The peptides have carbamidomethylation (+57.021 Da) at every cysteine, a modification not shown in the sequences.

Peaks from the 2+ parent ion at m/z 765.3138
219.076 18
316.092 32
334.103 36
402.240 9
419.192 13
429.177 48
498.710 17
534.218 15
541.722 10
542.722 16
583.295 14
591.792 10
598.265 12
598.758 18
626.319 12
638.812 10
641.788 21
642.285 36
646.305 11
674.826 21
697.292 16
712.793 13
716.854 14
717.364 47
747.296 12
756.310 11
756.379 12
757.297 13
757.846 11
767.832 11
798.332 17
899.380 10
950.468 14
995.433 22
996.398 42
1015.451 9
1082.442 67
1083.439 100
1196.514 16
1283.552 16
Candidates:
* DMSISN(-nh3)TTMDEFR | fairly confident, 90%
Monoisotopic mass: 1528.6174 Da | Explained intensity: 54% | Cleavages seen: 7 of 12 | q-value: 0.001
Marked peaks: a2 (219.076), b3-H2O (316.092), b3 (334.103), internal MSIS (419.192), b4-H2O (429.177), y8²⁺ (498.710), b5 (534.218), y10²⁺ (598.758), y11²⁺ (642.285), y5 (697.292), parent-H2O²⁺ (756.310), y6 (798.332), y7 (899.380), y8 (996.398), y9 (1083.439), y10 (1196.514), y11 (1283.552)

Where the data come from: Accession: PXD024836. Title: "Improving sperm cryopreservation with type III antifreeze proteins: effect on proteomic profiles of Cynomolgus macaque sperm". Sample details: organism: Macaca fascicularis; material: sperm. The protease used was trypsin. Spectrometer: timsTOF Pro.